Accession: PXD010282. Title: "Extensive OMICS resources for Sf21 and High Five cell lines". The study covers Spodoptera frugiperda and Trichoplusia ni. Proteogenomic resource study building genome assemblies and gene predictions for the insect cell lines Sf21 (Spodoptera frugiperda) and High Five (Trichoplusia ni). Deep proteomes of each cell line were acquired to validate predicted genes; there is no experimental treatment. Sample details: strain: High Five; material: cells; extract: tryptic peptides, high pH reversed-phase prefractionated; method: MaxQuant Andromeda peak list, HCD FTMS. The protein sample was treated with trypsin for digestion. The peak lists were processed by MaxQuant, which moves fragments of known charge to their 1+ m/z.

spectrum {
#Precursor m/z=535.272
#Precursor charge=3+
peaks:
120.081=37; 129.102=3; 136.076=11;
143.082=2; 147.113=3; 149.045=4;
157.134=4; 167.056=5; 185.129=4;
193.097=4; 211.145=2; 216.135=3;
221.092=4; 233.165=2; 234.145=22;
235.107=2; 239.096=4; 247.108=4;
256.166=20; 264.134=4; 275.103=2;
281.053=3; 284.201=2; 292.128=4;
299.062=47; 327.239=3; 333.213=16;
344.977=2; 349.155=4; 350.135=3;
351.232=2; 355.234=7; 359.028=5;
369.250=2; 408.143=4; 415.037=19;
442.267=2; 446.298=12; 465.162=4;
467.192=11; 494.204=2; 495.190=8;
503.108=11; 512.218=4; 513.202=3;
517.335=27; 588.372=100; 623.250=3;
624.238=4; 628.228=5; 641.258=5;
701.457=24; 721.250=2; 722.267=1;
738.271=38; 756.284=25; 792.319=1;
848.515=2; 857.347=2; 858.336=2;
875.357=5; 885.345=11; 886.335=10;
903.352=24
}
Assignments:
m/z 120.081: immonium F
m/z 129.102: y1-H2O
m/z 136.076: immonium Y
m/z 143.082: int AA
m/z 147.113: y1
m/z 157.134: int IA-CO
m/z 185.129: int IA
m/z 193.097: int YG-CO
m/z 216.135: y2-H2O
m/z 221.092: int YG
m/z 234.145: y2
m/z 256.166: int IAA
m/z 264.134: a2
m/z 275.103: b2-NH3
m/z 292.128: b2
m/z 333.213: y3
m/z 349.155: b3
m/z 350.135: int GYE
m/z 351.232: y7++
m/z 355.234: int AALV
m/z 369.250: int IAAL
m/z 408.143: int YED
m/z 446.298: y4
m/z 465.162: int GYED
m/z 494.204: b4-H2O
m/z 495.190: b4-NH3
m/z 512.218: b4
m/z 513.202: int YGYE
m/z 517.335: y5
m/z 588.372: y6
m/z 623.250: b5-H2O
m/z 641.258: b5
m/z 701.457: y7
m/z 738.271: b6-H2O
m/z 756.284: b6
m/z 875.357: a7
m/z 885.345: b7-H2O
m/z 903.352: b7
Shortlist:
  QYGYEDFIAALVSK, 0.99
Modifications: none | Intensity explained: 74% | Bonds covered: 12 of 13 | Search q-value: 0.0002 | Protein match: T-complex protein 1 subunit theta (LOC113498305, A0A7E5W0E1) | Organism: Trichoplusia ni | Observed mass: 1602.794 Da | Residues whose order the peaks leave open: Q1-Y2